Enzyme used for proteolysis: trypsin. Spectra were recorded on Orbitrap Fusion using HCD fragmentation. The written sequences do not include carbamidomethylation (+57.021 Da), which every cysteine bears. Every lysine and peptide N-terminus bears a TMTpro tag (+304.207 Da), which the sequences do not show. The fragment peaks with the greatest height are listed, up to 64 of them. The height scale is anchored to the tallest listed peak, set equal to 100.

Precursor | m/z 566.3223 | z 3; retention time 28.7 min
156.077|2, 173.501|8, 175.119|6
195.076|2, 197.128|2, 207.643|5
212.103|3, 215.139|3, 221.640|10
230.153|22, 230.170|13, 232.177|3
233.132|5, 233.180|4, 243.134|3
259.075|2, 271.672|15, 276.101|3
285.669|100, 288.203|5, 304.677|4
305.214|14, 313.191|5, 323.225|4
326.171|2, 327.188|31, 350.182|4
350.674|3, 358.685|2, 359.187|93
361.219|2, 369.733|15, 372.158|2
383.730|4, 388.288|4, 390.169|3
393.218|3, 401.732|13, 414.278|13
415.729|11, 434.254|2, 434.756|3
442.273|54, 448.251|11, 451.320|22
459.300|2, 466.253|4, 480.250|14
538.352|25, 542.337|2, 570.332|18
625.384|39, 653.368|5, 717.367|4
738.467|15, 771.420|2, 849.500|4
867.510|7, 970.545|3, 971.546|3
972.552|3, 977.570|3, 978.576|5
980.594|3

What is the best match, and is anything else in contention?
1) HQM(+15.99)LEMRK	98%

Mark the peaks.
215.139 internal-LE-CO
221.640 b1++
243.134 internal-LE
276.101 internal-QM(+15.99)
285.669 b2++
305.214 intact tag
350.182 b3-H2O++
350.674 b3-NH3++
359.187 b3++
361.219 y3-NH3++
369.733 y3++
372.158 internal-M(+15.99)LE-H2O
390.169 internal-M(+15.99)LE
414.278 a1
415.729 b4++
434.254 y4++
442.273 b1
451.320 y1
480.250 b5++
542.337 a2
570.332 b2
653.368 b3-CH4SO
717.367 b3
738.467 y3
849.500 y4-H2O
867.510 y4
980.594 y5

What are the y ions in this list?
y1, y3, y4 and y5.

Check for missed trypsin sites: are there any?
1, namely after R7.

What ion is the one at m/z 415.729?
The ion observed at m/z 415.729 is b4++. It represents the first 4 residues (HQML), charge 2+.